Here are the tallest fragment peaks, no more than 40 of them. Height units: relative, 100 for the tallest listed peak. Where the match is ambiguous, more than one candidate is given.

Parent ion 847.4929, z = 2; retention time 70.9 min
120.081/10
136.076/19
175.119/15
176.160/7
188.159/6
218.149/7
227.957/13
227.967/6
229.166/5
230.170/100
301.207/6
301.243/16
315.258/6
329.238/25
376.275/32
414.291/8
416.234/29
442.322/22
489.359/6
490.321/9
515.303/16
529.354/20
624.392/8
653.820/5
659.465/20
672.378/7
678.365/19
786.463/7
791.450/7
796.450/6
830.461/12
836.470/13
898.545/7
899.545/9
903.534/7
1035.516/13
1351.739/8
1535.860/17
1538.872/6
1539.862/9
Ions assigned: 376.275: y1, 489.359: y2, 659.465: y4, 903.534: y6, 301.207: b1, 416.234: b2, 515.303: b3, 678.365: b4, 791.450: b5, 1035.516: b7, 136.076: imm. Y, 230.170: intact tag
Possible identities: {"[TMT6plex]-ADVYIEDGIIK[TMT6plex]": 0.99}
Molecular formula: C72[13C]8H130N14[15N]2O23
Error: +0.5 ppm
Explained intensity: 48%
Bond coverage: 8 of 10
Order not shown by the fragments: E6-D7, G8-I9

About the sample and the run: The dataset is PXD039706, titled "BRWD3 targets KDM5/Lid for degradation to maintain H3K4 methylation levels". Species sampled: Drosophila melanogaster. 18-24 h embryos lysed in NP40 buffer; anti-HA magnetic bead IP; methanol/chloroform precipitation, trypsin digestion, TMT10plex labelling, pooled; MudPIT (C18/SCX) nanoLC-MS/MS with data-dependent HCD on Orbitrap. Sample conditions: material: embryos; time: 18-24 h after egg laying; extract: anti-HA immunoprecipitation; mixed conditions: BRWD3-HA IP and Oregon-R control IP, 3 replicates each. Proteolysis was carried out with trypsin. Acquisition details: instrument Orbitrap Fusion, fragmentation HCD.